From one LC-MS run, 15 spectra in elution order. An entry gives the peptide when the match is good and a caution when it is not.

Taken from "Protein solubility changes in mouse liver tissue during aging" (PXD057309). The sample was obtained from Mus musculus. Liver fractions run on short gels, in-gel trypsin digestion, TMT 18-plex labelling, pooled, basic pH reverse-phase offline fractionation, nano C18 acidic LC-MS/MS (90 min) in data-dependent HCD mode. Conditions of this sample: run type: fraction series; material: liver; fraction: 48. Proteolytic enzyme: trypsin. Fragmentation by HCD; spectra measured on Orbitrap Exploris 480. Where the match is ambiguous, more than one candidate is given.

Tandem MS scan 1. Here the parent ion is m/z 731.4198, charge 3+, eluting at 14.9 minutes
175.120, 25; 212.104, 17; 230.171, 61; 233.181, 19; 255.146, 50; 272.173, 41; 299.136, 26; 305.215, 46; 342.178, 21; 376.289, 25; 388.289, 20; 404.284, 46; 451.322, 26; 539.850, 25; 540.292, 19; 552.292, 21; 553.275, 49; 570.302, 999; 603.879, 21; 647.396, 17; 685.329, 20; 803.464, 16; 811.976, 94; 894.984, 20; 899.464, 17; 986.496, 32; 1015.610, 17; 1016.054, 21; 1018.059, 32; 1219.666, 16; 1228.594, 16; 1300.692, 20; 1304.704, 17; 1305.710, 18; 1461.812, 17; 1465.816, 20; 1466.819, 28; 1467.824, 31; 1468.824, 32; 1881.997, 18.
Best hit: (+304.21)-VK(+304.21)QNQSTLDPNSPR 0.99
Chemical formula: C81[13C]14H160N24[15N]4O30 | Share of listed intensity explained: 79% | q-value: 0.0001 | Source protein: Cytochrome P450 2A12 (Cyp2a12, P56593)
Annotated peaks:
175.120	y1
212.104	int PN
255.146	y2-NH3
272.173	y2
299.136	int PNS
305.215	intact tag
342.178	y3-NH3
376.289	a1
404.284	b1
539.850	b4²⁺
552.292	y5-H2O
553.275	y5-NH3
570.302	y5
603.879	b5²⁺
647.396	b6²⁺
685.329	y6
803.464	b9-NH3²⁺
811.976	b9²⁺
894.984	y13²⁺
899.464	y8
986.496	y9
1228.594	y11

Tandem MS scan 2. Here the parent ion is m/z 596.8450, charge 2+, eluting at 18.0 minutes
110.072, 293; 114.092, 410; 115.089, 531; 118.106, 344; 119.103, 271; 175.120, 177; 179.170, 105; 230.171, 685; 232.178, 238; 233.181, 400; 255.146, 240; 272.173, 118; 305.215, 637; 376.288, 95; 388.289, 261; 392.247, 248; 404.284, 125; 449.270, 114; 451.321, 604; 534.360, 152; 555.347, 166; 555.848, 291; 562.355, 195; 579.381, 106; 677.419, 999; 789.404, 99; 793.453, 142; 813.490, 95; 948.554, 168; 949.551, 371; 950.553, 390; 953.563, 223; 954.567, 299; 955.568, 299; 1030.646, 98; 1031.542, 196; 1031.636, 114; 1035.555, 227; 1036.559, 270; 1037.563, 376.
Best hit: (+304.21)-VFNAGGAPR 0.90
Chemical formula: C47[13C]7H86N14[15N]2O14 | Share of listed intensity explained: 15% | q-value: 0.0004 | Source protein: Multifunctional protein CAD (Cad, B2RQC6)
Annotated peaks:
175.120	y1
255.146	y2-NH3
272.173	y2
305.215	intact tag
376.288	a1
404.284	b1
789.404	y8
793.453	b5

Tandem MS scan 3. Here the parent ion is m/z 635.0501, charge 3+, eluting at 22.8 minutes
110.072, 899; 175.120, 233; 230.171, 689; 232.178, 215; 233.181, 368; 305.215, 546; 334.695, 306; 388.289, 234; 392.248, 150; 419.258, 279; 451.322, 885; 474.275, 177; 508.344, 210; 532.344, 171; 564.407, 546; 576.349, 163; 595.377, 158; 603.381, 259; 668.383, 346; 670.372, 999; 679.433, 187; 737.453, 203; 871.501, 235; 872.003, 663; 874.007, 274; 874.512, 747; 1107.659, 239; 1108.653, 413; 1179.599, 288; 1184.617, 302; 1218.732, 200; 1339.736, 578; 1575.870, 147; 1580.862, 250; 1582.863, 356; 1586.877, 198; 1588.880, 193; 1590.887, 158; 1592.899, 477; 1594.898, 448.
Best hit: (+304.21)-SHRPVTLEDLK(+304.21) 0.99
Chemical formula: C72[13C]14H145N19[15N]4O24 | Share of listed intensity explained: 39% | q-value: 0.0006
Annotated peaks:
110.072	immonium H
305.215	intact tag
334.695	b3-NH3²⁺
392.248	b1
451.322	y1
564.407	y2
668.383	b3-NH3
670.372	b9²⁺
679.433	y3
1218.732	y8
1339.736	b9

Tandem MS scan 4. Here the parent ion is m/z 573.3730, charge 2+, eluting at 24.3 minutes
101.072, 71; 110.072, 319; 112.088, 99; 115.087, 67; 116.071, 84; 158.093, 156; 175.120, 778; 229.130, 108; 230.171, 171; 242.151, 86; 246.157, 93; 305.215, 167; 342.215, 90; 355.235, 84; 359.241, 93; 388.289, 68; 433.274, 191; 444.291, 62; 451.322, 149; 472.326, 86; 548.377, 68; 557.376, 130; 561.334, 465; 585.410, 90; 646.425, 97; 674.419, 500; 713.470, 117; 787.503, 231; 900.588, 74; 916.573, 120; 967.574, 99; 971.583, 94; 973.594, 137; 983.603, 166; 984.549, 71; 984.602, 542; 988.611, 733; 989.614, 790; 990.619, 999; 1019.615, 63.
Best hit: (+304.21)-QQLILAR 0.99
Chemical formula: C45[13C]7H93N13[15N]2O13 | Share of listed intensity explained: 42% | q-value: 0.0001 | Source protein: 26S proteasome non-ATPase regulatory subunit 8 (Psmd8, Q9CX56)
Annotated peaks:
101.072	immonium Q
112.088	immonium R-NH3
158.093	y1-NH3
175.120	y1
229.130	y2-NH3
246.157	y2
305.215	intact tag
342.215	y3-NH3
355.235	int QLI
359.241	y3
433.274	b1
472.326	y4
561.334	b2
585.410	y5
646.425	a3
674.419	b3
713.470	y6
787.503	b4
900.588	b5

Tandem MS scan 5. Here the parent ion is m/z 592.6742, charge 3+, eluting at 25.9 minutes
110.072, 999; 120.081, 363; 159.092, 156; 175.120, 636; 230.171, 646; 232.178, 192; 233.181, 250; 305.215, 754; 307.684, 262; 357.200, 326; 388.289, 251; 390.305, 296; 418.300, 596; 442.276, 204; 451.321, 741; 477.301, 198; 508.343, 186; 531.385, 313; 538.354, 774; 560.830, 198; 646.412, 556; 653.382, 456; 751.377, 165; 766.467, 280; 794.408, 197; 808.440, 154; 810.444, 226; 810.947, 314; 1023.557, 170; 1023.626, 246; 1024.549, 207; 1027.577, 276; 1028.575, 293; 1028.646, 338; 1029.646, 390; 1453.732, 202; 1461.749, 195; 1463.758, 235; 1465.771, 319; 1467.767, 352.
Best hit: (+304.21)-EGMTAFVEK(+304.21)R 0.60
Annotated peaks:
120.081	immonium F
175.120	y1
305.215	intact tag
794.408	b5

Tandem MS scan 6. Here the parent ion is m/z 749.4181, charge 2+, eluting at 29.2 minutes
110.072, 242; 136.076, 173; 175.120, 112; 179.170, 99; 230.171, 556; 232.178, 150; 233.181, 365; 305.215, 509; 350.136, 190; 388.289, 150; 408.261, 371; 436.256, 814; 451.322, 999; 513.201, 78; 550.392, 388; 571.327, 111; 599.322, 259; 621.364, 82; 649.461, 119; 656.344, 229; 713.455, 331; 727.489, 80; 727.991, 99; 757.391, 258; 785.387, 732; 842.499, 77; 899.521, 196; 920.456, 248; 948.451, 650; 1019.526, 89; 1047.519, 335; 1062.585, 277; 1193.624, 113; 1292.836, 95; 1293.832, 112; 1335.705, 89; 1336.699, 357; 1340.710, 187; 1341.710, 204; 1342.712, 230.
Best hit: (+304.21)-MYGEYVK(+304.21) 0.99
Chemical formula: C57[13C]14H110N10[15N]4O18S | Share of listed intensity explained: 68% | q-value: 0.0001
Annotated peaks:
136.076	immonium Y
305.215	intact tag
350.136	int YGE
408.261	a1
436.256	b1
451.322	y1
513.201	int YGEY
550.392	y2
571.327	a2
599.322	b2
656.344	b3
713.455	y3
757.391	a4
785.387	b4
842.499	y4
899.521	y5
920.456	a5
948.451	b5
1019.526	a6
1047.519	b6
1062.585	y6

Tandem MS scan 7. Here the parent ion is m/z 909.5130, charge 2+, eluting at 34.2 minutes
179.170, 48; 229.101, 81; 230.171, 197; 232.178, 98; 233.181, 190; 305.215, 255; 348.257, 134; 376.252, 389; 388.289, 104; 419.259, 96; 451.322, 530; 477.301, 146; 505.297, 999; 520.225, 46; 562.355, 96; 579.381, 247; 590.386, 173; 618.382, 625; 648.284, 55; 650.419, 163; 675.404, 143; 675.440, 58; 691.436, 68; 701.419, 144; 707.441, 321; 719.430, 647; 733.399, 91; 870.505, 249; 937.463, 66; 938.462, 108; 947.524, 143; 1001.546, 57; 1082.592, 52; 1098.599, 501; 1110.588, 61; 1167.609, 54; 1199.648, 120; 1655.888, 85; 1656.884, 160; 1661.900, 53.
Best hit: (+304.21)-AEITPMYGAQK(+304.21) as its M+1 isotope 0.90
Chemical formula: C69[13C]14H135N15[15N]4O23S | Share of listed intensity explained: 81%
Annotated peaks:
229.101	int PM
305.215	intact tag
348.257	a1
376.252	b1
451.322	y1
477.301	a2
505.297	b2
520.225	int PMYGA
562.355	y2-NH3
579.381	y2
590.386	a3
618.382	b3
648.284	int PMYGAQ
650.419	y3
691.436	a4
701.419	b4-H2O
707.441	y4
719.430	b4
870.505	y5
947.524	b6
1001.546	y6
1082.592	a7
1098.599	y7
1110.588	b7
1167.609	b8
1199.648	y8

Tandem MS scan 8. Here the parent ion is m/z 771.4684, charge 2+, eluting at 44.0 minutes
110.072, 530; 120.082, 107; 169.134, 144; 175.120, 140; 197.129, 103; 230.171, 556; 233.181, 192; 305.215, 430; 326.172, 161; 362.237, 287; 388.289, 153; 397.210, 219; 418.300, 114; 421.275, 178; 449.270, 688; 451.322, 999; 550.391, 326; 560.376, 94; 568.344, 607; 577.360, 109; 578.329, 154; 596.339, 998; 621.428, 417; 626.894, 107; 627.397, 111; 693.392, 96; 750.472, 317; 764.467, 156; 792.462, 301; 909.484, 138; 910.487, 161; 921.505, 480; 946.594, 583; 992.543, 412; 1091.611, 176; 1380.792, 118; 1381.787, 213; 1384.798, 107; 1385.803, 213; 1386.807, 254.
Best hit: (+304.21)-GSFPVEAVK(+304.21) 0.99
Chemical formula: C59[13C]14H118N12[15N]4O19 | Share of listed intensity explained: 72% | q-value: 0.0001 | Source protein: Pyruvate kinase PKLR (Pklr, P53657)
Annotated peaks:
120.082	immonium F
169.134	int PV-CO
197.129	int PV
305.215	intact tag
326.172	int PVE
362.237	b1
397.210	int PVEA
421.275	a2
449.270	b2
451.322	y1
550.391	y2
568.344	a3
578.329	b3-H2O
596.339	b3
621.428	y3
693.392	b4
750.472	y4
764.467	a5
792.462	b5
921.505	b6
946.594	y6
992.543	b7
1091.611	b8

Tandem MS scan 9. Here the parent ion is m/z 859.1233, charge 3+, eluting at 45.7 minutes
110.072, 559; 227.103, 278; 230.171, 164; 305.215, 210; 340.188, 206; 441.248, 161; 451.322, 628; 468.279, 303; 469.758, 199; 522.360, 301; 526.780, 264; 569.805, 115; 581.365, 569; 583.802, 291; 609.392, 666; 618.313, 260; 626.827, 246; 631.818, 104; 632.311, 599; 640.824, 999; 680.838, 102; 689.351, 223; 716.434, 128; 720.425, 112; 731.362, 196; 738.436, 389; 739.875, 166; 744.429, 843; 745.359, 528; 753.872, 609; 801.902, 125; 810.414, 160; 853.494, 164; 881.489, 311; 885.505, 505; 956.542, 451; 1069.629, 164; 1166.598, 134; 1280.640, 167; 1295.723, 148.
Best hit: (+304.21)-YLYHGNNNPELAFESAK(+304.21) 0.99
Chemical formula: C105[13C]14H177N25[15N]4O34 | Share of listed intensity explained: 91% | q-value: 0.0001 | Source protein: MKIAA0225 protein (Nup205, Q6ZQG1)
Annotated peaks:
110.072	immonium H
227.103	int PE
305.215	intact tag
340.188	int PEL
441.248	b4²⁺
451.322	y1
468.279	b1
469.758	b5²⁺
522.360	y2
526.780	b6²⁺
581.365	b2
583.802	b7²⁺
609.392	y3
631.818	b8-H2O²⁺
632.311	b8-NH3²⁺
640.824	b8²⁺
680.838	b9-NH3²⁺
689.351	b9²⁺
716.434	a3
720.425	y4-H2O
738.436	y4
744.429	b3
745.359	b10-NH3²⁺
753.872	b10²⁺
801.902	b11-NH3²⁺
810.414	b11²⁺
853.494	a4
881.489	b4
885.505	y5
956.542	y6
1069.629	y7
1166.598	b7
1280.640	b8
1295.723	y9

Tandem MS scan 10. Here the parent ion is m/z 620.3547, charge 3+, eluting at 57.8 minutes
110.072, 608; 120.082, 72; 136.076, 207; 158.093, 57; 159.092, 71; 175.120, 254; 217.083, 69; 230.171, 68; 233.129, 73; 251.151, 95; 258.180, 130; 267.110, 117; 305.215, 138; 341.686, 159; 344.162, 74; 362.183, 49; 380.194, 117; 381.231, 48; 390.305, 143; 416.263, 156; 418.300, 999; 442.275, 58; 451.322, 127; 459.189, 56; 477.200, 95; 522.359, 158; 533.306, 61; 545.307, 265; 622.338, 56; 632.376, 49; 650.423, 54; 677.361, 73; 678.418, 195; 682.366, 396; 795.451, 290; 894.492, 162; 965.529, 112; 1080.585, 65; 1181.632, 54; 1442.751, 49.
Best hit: (+304.21)-LPYTDAVLHEIQR 0.99
Chemical formula: C78[13C]7H136N20[15N]2O24 | Share of listed intensity explained: 80% | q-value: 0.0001 | Source protein: Cytochrome P450 2C44 (Cyp2c23, E9Q5K4)
Annotated peaks:
110.072	immonium H
136.076	immonium Y
158.093	y1-NH3
175.120	y1
217.083	int TD
251.151	int LH
267.110	int HE
305.215	intact tag
341.686	y5²⁺
362.183	int LHE-H2O
380.194	int LHE
390.305	a1
416.263	y3
418.300	b1
477.200	int PYTD
545.307	y4
650.423	a3
678.418	b3
682.366	y5
795.451	y6
894.492	b5
965.529	b6
1080.585	y9
1181.632	y10

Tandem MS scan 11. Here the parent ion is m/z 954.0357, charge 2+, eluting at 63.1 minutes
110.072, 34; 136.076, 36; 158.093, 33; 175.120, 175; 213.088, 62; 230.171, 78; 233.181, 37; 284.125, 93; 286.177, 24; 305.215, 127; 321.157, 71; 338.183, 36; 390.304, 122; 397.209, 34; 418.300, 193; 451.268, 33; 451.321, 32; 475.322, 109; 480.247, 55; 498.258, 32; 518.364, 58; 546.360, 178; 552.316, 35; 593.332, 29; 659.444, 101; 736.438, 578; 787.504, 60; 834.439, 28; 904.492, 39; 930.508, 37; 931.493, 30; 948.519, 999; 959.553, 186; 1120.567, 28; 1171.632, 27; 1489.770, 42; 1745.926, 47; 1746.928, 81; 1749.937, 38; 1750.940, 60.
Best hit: (+304.21)-LGALQGDPDALTLYR 0.99
Chemical formula: C79[13C]7H140N20[15N]2O26 | Share of listed intensity explained: 87% | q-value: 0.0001 | Source protein: Vacuolar protein sorting-associated protein 18 homolog (Vps18, Q8R307)
Annotated peaks:
136.076	immonium Y
158.093	y1-NH3
175.120	y1
213.088	int DP
284.125	int PDA
286.177	int ALT
305.215	intact tag
321.157	y2-NH3
338.183	y2
390.304	a1
397.209	int PDAL
418.300	b1
451.268	y3
475.322	b2
498.258	int PDALT
518.364	a3
546.360	b3
552.316	y4
659.444	b4
736.438	y6
787.504	b5
834.439	y7-NH3
930.508	y8-H2O
931.493	y8-NH3
948.519	y8
959.553	b7
1120.567	y10
1171.632	b9
1489.770	y14

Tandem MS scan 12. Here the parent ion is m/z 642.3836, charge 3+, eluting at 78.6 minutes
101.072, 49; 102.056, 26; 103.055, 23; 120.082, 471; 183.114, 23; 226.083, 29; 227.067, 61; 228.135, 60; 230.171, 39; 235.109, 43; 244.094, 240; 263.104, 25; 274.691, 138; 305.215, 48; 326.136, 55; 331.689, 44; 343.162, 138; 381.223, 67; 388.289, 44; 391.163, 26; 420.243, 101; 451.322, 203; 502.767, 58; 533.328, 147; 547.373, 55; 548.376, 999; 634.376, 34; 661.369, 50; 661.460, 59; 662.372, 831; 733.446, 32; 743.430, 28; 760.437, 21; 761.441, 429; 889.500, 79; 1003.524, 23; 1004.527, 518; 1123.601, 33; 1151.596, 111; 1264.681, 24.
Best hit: (+304.21)-DIEVQDFLIPK(+304.21) 0.99
Chemical formula: C77[13C]14H147N15[15N]4O25 | Share of listed intensity explained: 89% | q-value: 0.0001
Annotated peaks:
101.072	immonium Q
102.056	immonium E
120.082	immonium F
228.135	int VQ
235.109	int DF-CO
244.094	int QD
263.104	int DF
274.691	y2²⁺
305.215	intact tag
343.162	int VQD
391.163	int QDF
420.243	b1
451.322	y1
533.328	b2
548.376	y2
634.376	a3
661.460	y3
662.372	b3
733.446	a4
743.430	b4-H2O
761.441	b4
889.500	b5
1004.527	b6
1123.601	a7
1151.596	b7
1264.681	b8

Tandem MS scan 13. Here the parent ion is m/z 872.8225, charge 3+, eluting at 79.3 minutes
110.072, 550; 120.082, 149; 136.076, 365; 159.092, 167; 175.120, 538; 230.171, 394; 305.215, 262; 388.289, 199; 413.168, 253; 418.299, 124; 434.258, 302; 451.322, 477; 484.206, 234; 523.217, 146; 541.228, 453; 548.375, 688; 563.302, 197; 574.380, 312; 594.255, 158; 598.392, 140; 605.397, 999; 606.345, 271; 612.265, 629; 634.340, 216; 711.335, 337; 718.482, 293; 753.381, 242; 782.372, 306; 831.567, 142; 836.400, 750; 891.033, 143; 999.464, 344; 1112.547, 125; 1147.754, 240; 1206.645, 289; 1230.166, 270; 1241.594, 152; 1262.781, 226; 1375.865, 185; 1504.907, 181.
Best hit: (+304.21)-EEASDYLELDTIK(+304.21)NLVR 0.99
Chemical formula: C103[13C]14H192N24[15N]4O38 | Share of listed intensity explained: 39% | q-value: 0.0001 | Source protein: Endoplasmin (Hsp90b1, P08113)
Annotated peaks:
136.076	immonium Y
175.120	y1
305.215	intact tag
434.258	b1
563.302	b2
574.380	y7²⁺
606.345	a3
634.340	b3
836.400	b5
891.033	y12²⁺
999.464	b6
1112.547	b7
1147.754	y7
1241.594	b8
1262.781	y8
1375.865	y9
1504.907	y10

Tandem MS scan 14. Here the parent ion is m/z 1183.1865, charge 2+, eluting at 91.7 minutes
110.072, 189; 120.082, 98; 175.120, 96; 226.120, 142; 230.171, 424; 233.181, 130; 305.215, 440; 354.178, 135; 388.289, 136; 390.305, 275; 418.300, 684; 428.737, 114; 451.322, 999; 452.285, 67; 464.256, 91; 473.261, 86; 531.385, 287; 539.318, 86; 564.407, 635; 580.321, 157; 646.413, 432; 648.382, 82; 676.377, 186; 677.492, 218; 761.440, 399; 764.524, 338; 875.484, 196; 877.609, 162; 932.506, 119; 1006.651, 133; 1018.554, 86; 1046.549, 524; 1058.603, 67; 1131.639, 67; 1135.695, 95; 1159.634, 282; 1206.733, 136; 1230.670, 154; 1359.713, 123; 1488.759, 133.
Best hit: (+304.21)-LLDDNGNIAEELSILK(+304.21) 0.99
Chemical formula: C92[13C]14H179N21[15N]4O34 | Share of listed intensity explained: 75% | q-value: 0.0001 | Source protein: Selenoprotein F (Selenof, Q9ERR7)
Annotated peaks:
305.215	intact tag
390.305	a1
418.300	b1
451.322	y1
531.385	b2
564.407	y2
646.413	b3
677.492	y3
761.440	b4
764.524	y4
875.484	b5
877.609	y5
932.506	b6
1006.651	y6
1018.554	a7
1046.549	b7
1131.639	a8
1135.695	y7
1159.634	b8
1206.733	y8
1230.670	b9
1359.713	b10
1488.759	b11

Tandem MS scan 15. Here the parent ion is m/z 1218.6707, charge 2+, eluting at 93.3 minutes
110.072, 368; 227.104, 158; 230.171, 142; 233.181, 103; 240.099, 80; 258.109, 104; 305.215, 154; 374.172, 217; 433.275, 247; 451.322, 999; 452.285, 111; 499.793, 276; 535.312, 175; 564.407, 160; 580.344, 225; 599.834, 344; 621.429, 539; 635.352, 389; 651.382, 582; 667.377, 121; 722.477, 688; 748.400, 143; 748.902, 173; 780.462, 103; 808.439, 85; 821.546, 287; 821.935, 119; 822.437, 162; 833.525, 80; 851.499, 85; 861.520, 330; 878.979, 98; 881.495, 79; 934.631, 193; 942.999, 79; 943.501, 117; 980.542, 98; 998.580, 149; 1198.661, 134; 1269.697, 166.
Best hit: (+304.21)-FSQLAEAYEVLSDEVK(+304.21) 0.90
Chemical formula: C98[13C]14H176N20[15N]4O35 | Share of listed intensity explained: 20% | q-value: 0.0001 | Source protein: DnaJ homolog subfamily A member 3, mitochondrial (Dnaja3, Q99M87)
Annotated peaks:
305.215	intact tag
451.322	y1
452.285	b1
667.377	b3
780.462	b4
851.499	b5
881.495	y5
980.542	b6